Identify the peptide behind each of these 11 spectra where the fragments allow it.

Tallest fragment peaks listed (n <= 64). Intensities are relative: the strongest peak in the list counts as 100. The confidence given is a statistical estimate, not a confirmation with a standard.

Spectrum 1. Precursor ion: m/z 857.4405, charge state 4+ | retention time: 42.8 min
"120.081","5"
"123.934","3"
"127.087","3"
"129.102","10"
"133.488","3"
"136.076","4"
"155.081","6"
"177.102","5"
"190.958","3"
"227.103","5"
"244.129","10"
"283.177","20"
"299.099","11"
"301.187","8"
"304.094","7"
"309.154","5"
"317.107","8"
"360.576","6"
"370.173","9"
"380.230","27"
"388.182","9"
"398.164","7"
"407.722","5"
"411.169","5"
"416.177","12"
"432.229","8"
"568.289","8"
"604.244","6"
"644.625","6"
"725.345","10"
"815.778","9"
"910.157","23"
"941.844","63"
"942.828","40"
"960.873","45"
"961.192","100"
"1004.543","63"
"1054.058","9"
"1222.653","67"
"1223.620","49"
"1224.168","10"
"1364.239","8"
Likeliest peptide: GDSGVMGPPGKPGPSGQPGRPGPPGPPPAGQLIMGPK
Confidence in the match: low
Ions assigned: y1-H2O at 129.10 | SGV internal at 244.13 | y3-H2O at 283.18 | b4-H2O at 299.10 | y3 at 301.19 | GPPG internal at 309.15 | b4 at 317.11 | PSGQ internal at 370.17 | PPGK internal at 380.23 | a5 at 388.18 | b5-H2O at 398.16 | b5 at 416.18 | y4 at 432.23 | b7 at 604.24 | y30^3+ at 941.84 | y32^3+ at 1004.54 | y26^2+ at 1222.65

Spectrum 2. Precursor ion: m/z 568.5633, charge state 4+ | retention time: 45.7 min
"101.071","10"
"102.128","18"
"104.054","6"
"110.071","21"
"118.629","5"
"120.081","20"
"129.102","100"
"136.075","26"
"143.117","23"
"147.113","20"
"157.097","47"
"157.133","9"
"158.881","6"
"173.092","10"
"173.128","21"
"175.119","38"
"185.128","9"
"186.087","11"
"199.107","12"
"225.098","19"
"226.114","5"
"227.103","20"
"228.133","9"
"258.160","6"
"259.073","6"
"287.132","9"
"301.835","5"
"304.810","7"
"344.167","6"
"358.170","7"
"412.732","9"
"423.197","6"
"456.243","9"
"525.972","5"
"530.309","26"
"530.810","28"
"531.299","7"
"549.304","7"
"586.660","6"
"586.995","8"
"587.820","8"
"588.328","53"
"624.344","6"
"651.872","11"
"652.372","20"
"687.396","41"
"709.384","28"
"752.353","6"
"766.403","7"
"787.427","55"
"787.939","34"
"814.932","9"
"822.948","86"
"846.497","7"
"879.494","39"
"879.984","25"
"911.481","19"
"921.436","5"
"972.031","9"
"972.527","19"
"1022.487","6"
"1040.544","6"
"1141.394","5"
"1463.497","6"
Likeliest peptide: (carb)-IATGQIAGVDKDGRPLQPHVR
Confidence in the match: high
Calculated mass: 2270.2244 Da | Taxon: Homo sapiens
Ions assigned: immonium Q at 101.07 | immonium H at 110.07 | a1 at 129.10 | b1 at 157.10 | IA-CO internal at 157.13 | AT internal at 173.09 | y1 at 175.12 | IA internal at 185.13 | GQ internal at 186.09 | b2 at 228.13 | TGQ internal at 287.13 | ATGQ internal at 358.17 | y9^2+ at 530.31 | y9^2+ M+1 at 530.81 | b11^2+ at 549.30 | y16^3+ at 586.66 | y16^3+ M+1 at 587.00 | y10^2+ at 587.82 | y11^2+ at 651.87 | y12^2+ at 709.38 | y14^2+ at 787.43 | y15^2+ at 822.95 | y7 at 846.50 | y16^2+ at 879.49 | y18^2+ at 972.03 | y18^2+ M+1 at 972.53 | b20-NH3^2+ at 1040.54

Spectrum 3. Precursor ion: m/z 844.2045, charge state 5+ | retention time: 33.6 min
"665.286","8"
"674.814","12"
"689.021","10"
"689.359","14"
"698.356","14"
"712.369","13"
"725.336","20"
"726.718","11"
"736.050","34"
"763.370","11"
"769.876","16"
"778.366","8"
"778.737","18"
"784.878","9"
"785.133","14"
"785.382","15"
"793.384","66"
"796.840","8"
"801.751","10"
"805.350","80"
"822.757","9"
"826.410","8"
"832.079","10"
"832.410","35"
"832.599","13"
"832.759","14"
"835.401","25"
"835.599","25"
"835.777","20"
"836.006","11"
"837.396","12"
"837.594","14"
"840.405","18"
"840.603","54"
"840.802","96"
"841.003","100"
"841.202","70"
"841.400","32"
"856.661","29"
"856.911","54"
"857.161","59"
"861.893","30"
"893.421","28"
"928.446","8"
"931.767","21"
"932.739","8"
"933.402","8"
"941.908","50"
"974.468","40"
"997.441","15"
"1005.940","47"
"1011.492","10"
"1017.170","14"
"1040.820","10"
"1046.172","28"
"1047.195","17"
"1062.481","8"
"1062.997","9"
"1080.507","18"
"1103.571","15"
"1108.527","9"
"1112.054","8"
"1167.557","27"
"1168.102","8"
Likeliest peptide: TSYRIGDTWSKKDNRGNLLQC(cam)IC(cam)TGNGRGEWKC(cam)ER isolated at M+1
Confidence in the match: medium
Ions assigned: y11^2+ at 674.81 | b18^3+ at 698.36 | b12^2+ at 712.37 | y12^2+ at 725.34 | b19^3+ at 736.05 | y5 at 778.37 | b20^3+ at 778.74 | b7 at 793.38 | y13-NH3^2+ at 796.84 | y13^2+ at 805.35 | b21^3+ at 832.08 | b21^3+ M+1 at 832.41 | precursor-H2O^5+ at 840.41 | precursor-NH3^5+ at 840.60 | precursor-NH3^5+ M+1 at 840.80 | precursor-NH3^5+ M+2 at 841.00 | precursor-NH3^5+ M+3 at 841.20 | y14^2+ at 861.89 | y22^3+ at 893.42 | y23^3+ at 931.77 | y15-NH3^2+ at 933.40 | y15^2+ at 941.91 | y24^3+ at 974.47 | y16^2+ at 1005.94 | y26^3+ at 1046.17 | y17^2+ at 1062.48 | b9 at 1080.51 | b19^2+ at 1103.57

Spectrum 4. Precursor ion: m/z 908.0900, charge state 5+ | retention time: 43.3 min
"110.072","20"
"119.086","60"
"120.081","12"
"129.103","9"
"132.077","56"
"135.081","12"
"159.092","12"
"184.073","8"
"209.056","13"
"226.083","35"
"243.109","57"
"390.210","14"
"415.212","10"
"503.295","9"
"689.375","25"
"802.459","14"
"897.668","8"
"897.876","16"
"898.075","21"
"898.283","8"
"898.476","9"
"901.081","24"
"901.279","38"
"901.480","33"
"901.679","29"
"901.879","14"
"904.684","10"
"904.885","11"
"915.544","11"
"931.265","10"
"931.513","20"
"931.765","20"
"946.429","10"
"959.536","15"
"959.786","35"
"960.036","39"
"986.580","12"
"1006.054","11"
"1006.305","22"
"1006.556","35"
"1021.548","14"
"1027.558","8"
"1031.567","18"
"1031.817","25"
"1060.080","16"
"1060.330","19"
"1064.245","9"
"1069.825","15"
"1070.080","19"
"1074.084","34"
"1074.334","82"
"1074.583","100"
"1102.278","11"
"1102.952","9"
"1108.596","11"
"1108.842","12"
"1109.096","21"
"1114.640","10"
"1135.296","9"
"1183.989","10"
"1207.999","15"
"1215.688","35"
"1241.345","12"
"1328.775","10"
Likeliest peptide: NQGNTWLTAFVLKTFAQARAYIFIDEAHITQALIWLSQR isolated at M+1
Confidence in the match: fairly high
Calculated mass: 4534.3914 Da | Taxon: Homo sapiens
Ions assigned: immonium H at 110.07 | immonium F at 120.08 | immonium W at 159.09 | b2-NH3 at 226.08 | b2 at 243.11 | y3 at 390.21 | y4 at 503.30 | y5 at 689.38 | y6 at 802.46 | y7 at 915.54 | y8 at 986.58 | y26^3+ at 1021.55 | y27^3+ at 1064.25 | b19^2+ at 1074.58 | y9 at 1114.64 | y30^3+ at 1183.99 | y10 at 1215.69 | y32^3+ at 1241.35 | y11 at 1328.78

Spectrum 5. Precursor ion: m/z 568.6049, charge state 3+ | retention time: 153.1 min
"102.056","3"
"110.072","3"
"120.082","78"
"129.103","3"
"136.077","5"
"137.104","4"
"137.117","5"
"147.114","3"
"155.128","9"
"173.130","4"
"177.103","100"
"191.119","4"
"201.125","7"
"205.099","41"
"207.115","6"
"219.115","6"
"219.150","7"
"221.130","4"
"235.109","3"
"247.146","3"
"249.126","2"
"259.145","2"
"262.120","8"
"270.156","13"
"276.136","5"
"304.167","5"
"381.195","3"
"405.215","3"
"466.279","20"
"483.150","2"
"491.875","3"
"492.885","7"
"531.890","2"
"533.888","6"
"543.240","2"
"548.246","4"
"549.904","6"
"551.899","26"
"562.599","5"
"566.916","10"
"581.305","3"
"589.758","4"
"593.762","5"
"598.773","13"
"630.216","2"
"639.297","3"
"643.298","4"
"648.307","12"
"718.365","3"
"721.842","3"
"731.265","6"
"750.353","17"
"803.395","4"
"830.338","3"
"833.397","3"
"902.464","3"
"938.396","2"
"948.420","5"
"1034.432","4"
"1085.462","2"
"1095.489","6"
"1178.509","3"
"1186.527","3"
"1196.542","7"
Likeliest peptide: GFGFVTFESEDIVEK
Confidence in the match: low
Ions assigned: immonium E at 102.06 | immonium F at 120.08 | y1-H2O at 129.10 | y1 at 147.11 | VT-CO internal at 173.13 | a2 at 177.10 | VT internal at 201.13 | b2 at 205.10 | FV-CO internal at 219.15 | TF-CO internal at 221.13 | FV internal at 247.15 | TF internal at 249.13 | b3 at 262.12 | GFV internal at 304.17 | GFVT internal at 405.22 | precursor-H2O^3+ at 562.60 | y13^2+ at 750.35

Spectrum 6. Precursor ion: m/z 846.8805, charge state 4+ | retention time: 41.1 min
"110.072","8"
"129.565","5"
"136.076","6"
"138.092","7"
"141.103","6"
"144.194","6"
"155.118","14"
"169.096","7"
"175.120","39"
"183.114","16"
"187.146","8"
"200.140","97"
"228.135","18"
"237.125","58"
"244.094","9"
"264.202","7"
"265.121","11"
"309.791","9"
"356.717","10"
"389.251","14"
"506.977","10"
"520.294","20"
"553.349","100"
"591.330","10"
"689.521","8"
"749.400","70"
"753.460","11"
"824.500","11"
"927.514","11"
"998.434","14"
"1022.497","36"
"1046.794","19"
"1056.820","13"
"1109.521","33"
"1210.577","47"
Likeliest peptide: (carb)-N(deam)TVVATGGYGRTYFSC(cam)TSAHTSTGDGTAMITR
Confidence in the match: low
Lower-ranked matches: (carb)-NTVVATGGYGRTYFSC(cam)TSAHTSTGDGTAMITR isolated at M+1 [low]
The extra dalton could be deamidation or an isotope peak.
Taxon: Homo sapiens
Ions assigned (top candidate): immonium H at 110.07 | immonium Y at 136.08 | y1 at 175.12 | y3 at 389.25 | y4 at 520.29 | y5 at 591.33 | y7 at 749.40 | y10 at 1022.50 | y11 at 1109.52 | y12 at 1210.58

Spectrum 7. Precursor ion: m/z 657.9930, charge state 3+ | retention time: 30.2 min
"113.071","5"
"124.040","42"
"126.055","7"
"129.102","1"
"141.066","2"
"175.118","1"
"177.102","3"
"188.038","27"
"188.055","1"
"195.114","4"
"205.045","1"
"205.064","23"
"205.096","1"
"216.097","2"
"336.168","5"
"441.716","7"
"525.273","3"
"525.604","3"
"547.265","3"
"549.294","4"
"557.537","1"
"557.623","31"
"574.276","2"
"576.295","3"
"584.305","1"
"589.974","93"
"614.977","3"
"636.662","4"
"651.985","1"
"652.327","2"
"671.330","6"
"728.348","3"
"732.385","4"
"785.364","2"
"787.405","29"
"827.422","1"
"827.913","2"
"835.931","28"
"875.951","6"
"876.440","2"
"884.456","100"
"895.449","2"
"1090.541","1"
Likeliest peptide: GM(ox)PPPLRGGPGGPGGPGGPMGR
Confidence in the match: fairly high
Calculated mass: 1970.9567 Da | Taxon: Homo sapiens
Ions assigned: b2-CH4SO at 141.07 | y1 at 175.12 | PP internal at 195.11 | b2 at 205.06 | y7^2+ at 336.17 | y10^2+ at 441.72 | y13^2+ at 547.27 | y19^3+ at 557.62 | y6 at 574.28 | y20^3+ at 589.97 | precursor-CH4SO^3+ at 636.66 | precursor-H2O^3+ at 651.99 | y7 at 671.33 | y8 at 728.35 | y18^2+ at 787.41 | y19-NH3^2+ at 827.42 | y19^2+ at 835.93 | y20-NH3^2+ at 875.95 | y20^2+ at 884.46 | b12 at 1090.54

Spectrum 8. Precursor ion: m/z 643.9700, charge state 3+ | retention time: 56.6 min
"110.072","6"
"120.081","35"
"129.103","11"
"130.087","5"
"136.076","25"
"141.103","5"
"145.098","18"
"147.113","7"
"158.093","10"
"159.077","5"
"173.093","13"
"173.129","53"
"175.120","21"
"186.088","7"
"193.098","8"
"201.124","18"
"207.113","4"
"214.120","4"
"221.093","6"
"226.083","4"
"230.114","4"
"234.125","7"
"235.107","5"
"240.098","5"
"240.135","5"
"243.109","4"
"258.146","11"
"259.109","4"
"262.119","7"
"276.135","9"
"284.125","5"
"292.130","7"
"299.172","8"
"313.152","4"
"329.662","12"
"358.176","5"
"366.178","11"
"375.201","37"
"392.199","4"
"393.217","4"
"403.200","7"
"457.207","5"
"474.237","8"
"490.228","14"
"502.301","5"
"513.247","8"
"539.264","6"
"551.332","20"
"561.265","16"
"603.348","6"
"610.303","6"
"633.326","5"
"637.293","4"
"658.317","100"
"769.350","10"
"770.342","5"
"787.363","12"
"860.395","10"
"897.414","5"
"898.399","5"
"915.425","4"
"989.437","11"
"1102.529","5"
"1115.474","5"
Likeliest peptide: SLGYAYVNFQQ(deam)PADAER
Confidence in the match: fairly high
Calculated mass: 1928.8905 Da
Ions assigned: immonium F at 120.08 | immonium Y at 136.08 | y1-NH3 at 158.09 | a2 at 173.13 | y1 at 175.12 | GY-CO internal at 193.10 | b2 at 201.12 | YA-CO internal at 207.11 | VN internal at 214.12 | GY internal at 221.09 | NF-CO internal at 234.13 | YA internal at 235.11 | b3-H2O at 240.14 | b3 at 258.15 | NF internal at 262.12 | FQ internal at 276.14 | PAD internal at 284.13 | GYA internal at 292.13 | y6^2+ at 329.66 | y3-NH3 at 358.18 | y3 at 375.20 | b4-H2O at 403.20 | b5-H2O at 474.24 | y4 at 490.23 | y5 at 561.27 | y6 at 658.32 | y7-H2O at 769.35 | y7-NH3 at 770.34 | y7 at 787.36 | y8-H2O at 897.41 | y8-NH3 at 898.40 | y8 at 915.43

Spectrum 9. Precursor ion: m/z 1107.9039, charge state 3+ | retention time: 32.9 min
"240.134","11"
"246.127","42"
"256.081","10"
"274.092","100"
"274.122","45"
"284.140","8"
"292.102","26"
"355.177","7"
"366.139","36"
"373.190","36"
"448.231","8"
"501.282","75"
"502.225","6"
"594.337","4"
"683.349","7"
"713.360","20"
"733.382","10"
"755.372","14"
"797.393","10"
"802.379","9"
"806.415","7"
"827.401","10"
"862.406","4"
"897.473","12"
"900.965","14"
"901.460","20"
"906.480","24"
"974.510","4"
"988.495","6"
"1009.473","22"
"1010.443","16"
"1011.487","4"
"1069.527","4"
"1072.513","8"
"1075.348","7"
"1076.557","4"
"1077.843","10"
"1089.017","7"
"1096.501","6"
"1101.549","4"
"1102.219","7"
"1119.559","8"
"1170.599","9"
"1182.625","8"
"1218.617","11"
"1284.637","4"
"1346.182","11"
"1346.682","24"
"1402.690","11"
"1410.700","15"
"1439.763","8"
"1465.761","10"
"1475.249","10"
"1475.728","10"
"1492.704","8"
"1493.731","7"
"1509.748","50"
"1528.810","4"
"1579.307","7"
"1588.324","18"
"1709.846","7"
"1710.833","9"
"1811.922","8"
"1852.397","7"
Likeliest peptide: C(cam)LVEKGDVAFVKHQTVPQNTGGKNPDPWAK isolated at M+1
Confidence in the match: fairly high
Calculated mass: 3319.6772 Da | Taxon: Homo sapiens
Ions assigned: a2 at 246.13 | b2 at 274.12 | PW internal at 284.14 | b3-H2O at 355.18 | b3 at 373.19 | y4 at 501.28 | b4 at 502.23 | y6 at 713.36 | b13-H2O^2+ at 733.38 | y14^2+ at 755.37 | b7 at 802.38 | b14^2+ at 806.42 | y7 at 827.40 | b16-H2O^2+ at 897.47 | b8 at 901.46 | b16^2+ at 906.48 | y10 at 1069.53 | precursor-H2O^3+ at 1101.55 | b10 at 1119.56 | y11 at 1170.60 | b11 at 1218.62 | y12 at 1284.64 | y25^2+ at 1346.18 | y25^2+ M+1 at 1346.68 | b26^2+ at 1410.70 | b13-H2O at 1465.76 | y14-NH3 at 1492.70 | y14 at 1509.75 | b29-NH3^2+ at 1579.31 | y16 at 1709.85 | b16 at 1811.92

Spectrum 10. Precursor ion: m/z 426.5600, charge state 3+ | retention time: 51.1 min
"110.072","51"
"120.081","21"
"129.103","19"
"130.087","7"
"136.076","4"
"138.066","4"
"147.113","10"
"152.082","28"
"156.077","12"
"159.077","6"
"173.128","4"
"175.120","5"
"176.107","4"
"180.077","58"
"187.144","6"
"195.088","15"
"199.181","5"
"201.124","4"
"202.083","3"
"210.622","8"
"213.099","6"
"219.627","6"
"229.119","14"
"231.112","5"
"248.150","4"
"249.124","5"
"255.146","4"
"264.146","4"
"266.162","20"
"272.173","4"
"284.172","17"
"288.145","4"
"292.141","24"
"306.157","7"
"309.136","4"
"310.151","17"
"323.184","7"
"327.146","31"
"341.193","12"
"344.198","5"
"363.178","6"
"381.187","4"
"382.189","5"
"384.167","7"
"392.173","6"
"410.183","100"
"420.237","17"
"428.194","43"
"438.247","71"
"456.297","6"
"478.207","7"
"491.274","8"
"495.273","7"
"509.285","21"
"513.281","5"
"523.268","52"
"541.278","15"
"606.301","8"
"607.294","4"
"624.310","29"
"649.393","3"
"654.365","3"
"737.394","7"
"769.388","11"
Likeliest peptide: (ac)-HFTILDAPGHK
Confidence in the match: high
Calculated mass: 1276.6564 Da
Ions assigned: immonium H at 110.07 | immonium F at 120.08 | y1-H2O at 129.10 | y1-NH3 at 130.09 | y1 at 147.11 | a1 at 152.08 | b1 at 180.08 | GH internal at 195.09 | LD-CO internal at 201.12 | y4^2+ at 219.63 | LD internal at 229.12 | FT-H2O internal at 231.11 | FT internal at 249.12 | y5^2+ at 255.15 | y2-H2O at 266.16 | y2 at 284.17 | PGH internal at 292.14 | b2-H2O at 309.14 | y3-H2O at 323.18 | b2 at 327.15 | y3 at 341.19 | APGH internal at 363.18 | b3-H2O at 410.18 | y4-H2O at 420.24 | b3 at 428.19 | y4 at 438.25 | y5 at 509.29 | a4 at 513.28 | b4-H2O at 523.27 | b4 at 541.28 | y6-H2O at 606.30 | y6 at 624.31 | b5 at 654.37 | y7 at 737.39 | b6 at 769.39

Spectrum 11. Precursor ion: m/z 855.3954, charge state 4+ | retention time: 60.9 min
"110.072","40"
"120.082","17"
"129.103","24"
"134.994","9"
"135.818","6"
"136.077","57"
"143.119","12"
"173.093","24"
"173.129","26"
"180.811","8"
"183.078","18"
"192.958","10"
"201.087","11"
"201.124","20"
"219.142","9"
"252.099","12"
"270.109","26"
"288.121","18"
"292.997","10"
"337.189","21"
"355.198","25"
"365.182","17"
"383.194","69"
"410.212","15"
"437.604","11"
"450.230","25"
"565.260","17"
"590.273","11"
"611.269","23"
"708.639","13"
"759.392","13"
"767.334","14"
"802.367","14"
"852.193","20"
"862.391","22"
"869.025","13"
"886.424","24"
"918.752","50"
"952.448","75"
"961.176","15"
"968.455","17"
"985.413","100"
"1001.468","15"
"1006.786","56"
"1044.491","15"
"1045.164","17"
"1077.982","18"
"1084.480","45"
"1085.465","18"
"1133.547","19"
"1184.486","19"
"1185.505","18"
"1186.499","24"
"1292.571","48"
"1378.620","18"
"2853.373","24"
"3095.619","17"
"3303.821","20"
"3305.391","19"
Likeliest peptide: EASIYTGITLSEYFRDMGYHVSMMADSTSR
Confidence in the match: fairly high
Calculated mass: 3417.5316 Da | Taxon: Homo sapiens
Ions assigned: immonium H at 110.07 | immonium F at 120.08 | immonium Y at 136.08 | a2 at 173.09 | SI-CO internal at 173.13 | b2-H2O at 183.08 | b2 at 201.09 | SI internal at 201.12 | b3-H2O at 270.11 | b3 at 288.12 | b4-H2O at 383.19 | y4 at 450.23 | y5 at 565.26 | y11^2+ at 611.27 | y7 at 767.33 | y24^3+ at 918.75 | y25^3+ at 952.45 | y9 at 985.41 | y26^3+ at 1006.79 | y27^3+ at 1044.49 | y10 at 1084.48 | y20^2+ at 1185.51 | y22^2+ at 1292.57

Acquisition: Taxon: Homo sapiens. Digest: trypsin. These are HCD spectra.